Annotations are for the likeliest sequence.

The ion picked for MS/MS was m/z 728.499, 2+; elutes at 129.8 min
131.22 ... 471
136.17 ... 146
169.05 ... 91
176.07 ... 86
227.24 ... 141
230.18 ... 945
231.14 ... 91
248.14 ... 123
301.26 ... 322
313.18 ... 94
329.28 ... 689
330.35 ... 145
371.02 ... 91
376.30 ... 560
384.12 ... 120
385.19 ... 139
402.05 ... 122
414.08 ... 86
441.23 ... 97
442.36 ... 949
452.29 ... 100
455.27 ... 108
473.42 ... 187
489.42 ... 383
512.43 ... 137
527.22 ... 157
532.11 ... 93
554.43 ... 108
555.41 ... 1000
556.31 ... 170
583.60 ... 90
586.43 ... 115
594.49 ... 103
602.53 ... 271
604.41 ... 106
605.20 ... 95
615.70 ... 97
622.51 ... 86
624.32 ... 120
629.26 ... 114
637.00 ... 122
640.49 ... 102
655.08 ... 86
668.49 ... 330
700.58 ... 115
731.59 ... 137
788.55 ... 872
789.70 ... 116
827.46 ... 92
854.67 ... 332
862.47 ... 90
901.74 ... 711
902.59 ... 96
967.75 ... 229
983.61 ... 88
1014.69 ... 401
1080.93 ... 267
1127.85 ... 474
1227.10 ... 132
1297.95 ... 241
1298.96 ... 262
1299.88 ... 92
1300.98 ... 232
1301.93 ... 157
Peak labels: y1 +K[+229.1629] (376.30) | y2 +L (489.42) | y3 +L (602.53) | y4 +E (731.59) | y5 +G (788.55) | y6 +I (901.74) | y7 +I (1014.69) | y8 +L (1127.85) | b1 +[+229.1629]-V (329.28) | b2 +L (442.36) | b3 +I (555.41) | b4 +I (668.49) | b6 +GE (854.67) | b7 +L (967.75) | a1 (301.26) | b3 isotope (556.31) | y5 isotope (789.70) | y6 isotope (902.59)
Candidate: [+229.1629]-VLIIGELLK[+229.1629] (near certain, 99%)
Calculated monoisotopic mass: 1454.9842 Da | Cleavages seen: 8 of 8 | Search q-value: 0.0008 | Neutral mass: 1454.983 Da | Residues whose order the peaks leave open: none

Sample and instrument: Sample from Homo sapiens. Enzyme used for proteolysis: trypsin. MS instrument: Orbitrap Fusion | fragmentation: HCD. Fragment m/z values are accurate only to about 0.5.